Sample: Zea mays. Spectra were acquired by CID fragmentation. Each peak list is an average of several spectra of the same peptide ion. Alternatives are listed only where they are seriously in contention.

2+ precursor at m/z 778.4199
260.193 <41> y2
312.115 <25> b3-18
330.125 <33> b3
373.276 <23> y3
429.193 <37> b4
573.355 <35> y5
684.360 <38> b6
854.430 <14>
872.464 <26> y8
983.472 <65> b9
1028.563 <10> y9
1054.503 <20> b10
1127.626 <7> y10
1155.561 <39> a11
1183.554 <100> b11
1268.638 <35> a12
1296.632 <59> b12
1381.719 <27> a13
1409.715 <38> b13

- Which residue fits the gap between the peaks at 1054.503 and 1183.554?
  A difference of 129.051 is observed; it matches glutamate (E), residue mass 129.043.

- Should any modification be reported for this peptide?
  Yes. What should be reported: acetylation on the N-terminus.

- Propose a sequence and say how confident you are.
  [+42.0106]-ASEVVRPSDAELLK
P(correct): 99%

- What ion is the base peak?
  The peak at m/z 1183.554 is b11: the first 11 residues (ASEVVRPSDAE), charge 1+.

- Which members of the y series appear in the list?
  y2, y3, y5, y8, y9 and y10.

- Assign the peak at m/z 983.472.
  The ion b9 gives the peak at m/z 983.472; it corresponds to the first 9 residues (ASEVVRPSD), charge 1+.